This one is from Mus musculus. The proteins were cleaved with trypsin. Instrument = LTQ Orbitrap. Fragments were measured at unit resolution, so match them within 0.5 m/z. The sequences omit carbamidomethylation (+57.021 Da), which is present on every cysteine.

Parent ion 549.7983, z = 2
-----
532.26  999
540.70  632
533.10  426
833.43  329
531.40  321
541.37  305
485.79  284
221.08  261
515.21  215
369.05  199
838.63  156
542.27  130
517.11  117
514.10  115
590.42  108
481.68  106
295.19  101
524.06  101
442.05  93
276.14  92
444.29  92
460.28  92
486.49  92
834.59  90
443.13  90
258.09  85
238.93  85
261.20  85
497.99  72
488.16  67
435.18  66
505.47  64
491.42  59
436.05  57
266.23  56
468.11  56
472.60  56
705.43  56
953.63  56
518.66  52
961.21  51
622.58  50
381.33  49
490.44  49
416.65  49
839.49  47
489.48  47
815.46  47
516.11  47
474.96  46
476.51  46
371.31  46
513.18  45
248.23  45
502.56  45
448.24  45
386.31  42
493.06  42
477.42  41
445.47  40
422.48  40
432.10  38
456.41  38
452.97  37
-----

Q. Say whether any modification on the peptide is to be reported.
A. Modifications to report: none.

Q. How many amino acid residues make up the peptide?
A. A total of 9 residues.

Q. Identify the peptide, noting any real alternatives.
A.
1) HKKDISENK (very high)

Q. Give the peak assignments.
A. 261.20 is y2, 590.42 is y5, 705.43 is y6, 833.43 is y7, 481.68 is y8(2+), 266.23 is b2, 622.58 is b5, 838.63 is b7, 460.28 is y4-NH3, 815.46 is y7-H2O, 248.23 is b2-H2O, 491.42 is b4-H2O, 540.70 is parent-H2O(2+), 834.59 is y7 M+1, 839.49 is b7 M+1

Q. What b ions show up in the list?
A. b2, b5 and b7.

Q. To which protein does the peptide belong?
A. Heat shock cognate 71 kDa protein (Hspa8, P63017), residues 249 to 257.